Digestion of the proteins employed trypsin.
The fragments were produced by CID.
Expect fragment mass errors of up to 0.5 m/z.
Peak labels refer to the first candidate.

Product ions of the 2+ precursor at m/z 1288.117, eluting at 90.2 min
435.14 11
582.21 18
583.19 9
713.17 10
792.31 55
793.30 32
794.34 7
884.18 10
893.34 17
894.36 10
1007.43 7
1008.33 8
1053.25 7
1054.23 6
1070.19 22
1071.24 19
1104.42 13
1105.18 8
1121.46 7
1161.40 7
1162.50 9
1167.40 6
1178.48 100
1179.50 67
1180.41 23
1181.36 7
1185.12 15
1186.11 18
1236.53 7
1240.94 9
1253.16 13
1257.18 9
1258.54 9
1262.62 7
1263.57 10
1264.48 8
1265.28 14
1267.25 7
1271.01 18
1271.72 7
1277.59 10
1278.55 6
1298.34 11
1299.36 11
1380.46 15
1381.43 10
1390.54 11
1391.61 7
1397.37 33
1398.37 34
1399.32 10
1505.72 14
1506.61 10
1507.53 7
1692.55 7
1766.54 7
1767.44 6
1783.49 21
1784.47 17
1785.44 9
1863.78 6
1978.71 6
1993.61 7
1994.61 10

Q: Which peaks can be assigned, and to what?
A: [(435.14, "y3"), (582.21, "y4"), (792.31, "y6"), (893.34, "y7"), (1007.43, "y8"), (1121.46, "y9"), (1178.48, "y10"), (1277.59, "y11"), (1390.54, "y12"), (1505.72, "y13"), (1186.11, "y20++"), (713.17, "b5"), (884.18, "b7"), (1070.19, "b8"), (1298.34, "b10"), (1397.37, "b11"), (1783.49, "b15"), (1993.61, "b17"), (1161.40, "y10-NH3"), (1053.25, "b8-NH3"), (1167.40, "b9-H2O"), (1380.46, "b11-NH3"), (1766.54, "b15-NH3"), (1104.42, "y9-NH3 or y19++"), (583.19, "y4 13C"), (793.30, "y6 13C"), (894.36, "y7 13C"), (1179.50, "y10 13C"), (1278.55, "y11 13C"), (1299.36, "b10 13C"), (1381.43, "b11-NH3 13C"), (1391.61, "y12 13C"), (1398.37, "b11 13C"), (1506.61, "y13 13C"), (1767.44, "b15-NH3 13C"), (1784.47, "b15 13C"), (1994.61, "b17 13C")]

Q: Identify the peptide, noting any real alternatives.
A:
1) [Carbamidomethyl]-FYTEDGNWDLVGNNTPIFFIR (fairly high, 85%)